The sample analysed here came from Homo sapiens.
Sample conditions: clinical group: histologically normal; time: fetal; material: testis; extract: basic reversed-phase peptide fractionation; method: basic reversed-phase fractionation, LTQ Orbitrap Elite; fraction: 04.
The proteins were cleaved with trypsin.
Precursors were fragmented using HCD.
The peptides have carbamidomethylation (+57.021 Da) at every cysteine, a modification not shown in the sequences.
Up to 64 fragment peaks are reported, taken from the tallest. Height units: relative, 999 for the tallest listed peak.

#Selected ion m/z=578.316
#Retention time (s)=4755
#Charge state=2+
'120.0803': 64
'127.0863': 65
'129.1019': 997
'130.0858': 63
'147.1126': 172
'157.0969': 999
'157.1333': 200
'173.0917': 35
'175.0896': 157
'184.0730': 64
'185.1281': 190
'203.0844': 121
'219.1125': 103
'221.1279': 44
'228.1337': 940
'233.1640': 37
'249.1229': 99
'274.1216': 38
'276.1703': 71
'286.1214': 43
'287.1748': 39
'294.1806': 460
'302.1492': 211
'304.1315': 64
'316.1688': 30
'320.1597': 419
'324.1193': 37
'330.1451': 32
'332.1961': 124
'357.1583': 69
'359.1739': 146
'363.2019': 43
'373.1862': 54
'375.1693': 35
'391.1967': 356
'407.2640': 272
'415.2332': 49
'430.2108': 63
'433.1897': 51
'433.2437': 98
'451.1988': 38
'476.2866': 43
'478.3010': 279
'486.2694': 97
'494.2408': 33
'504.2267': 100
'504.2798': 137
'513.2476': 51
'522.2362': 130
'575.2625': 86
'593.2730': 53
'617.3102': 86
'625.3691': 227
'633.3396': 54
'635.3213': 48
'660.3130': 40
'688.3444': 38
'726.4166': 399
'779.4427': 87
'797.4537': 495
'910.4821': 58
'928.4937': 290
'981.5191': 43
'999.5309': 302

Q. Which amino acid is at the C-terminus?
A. Lysine, K.

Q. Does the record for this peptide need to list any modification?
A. Yes: carbamylation on the N-terminus.

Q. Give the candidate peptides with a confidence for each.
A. [Carbamyl]-LAMATFALFK 0.99

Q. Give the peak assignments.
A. {"Imm-F": 120.0803, "a1": 129.1019, "y1-NH3": 130.0858, "y1": 147.1126, "b1": 157.0969, "internal AL-CO": 157.1333, "internal AT": 173.0917, "internal AM-CO": 175.0896, "internal AL": 185.1281, "internal AM": 203.0844, "internal FA": 219.1125, "internal TF-CO": 221.1279, "b2": 228.1337, "internal TF": 249.1229, "internal AMA": 274.1216, "y2-H2O": 276.1703, "internal MAT-H2O": 286.1214, "y2": 294.1806, "internal ATF-H2O": 302.1492, "internal MAT": 304.1315, "internal ATF": 320.1597, "internal FAL": 332.1961, "b3": 359.1739, "internal AMAT": 375.1693, "internal ATFA": 391.1967, "y3": 407.2640, "b4": 430.2108, "internal TFAL": 433.2437, "internal MATF": 451.1988, "y4": 478.3010, "b5-H2O": 513.2476, "y5": 625.3691, "b6-H2O": 660.3130, "y6": 726.4166, "y7-H2O": 779.4427, "y7": 797.4537, "y8-H2O": 910.4821, "y8": 928.4937, "y9-H2O": 981.5191, "y9": 999.5309}

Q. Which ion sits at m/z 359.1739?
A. It is b3 at m/z 359.1739: the first 3 residues (LAM), charge 1+.

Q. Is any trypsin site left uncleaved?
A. No missed sites.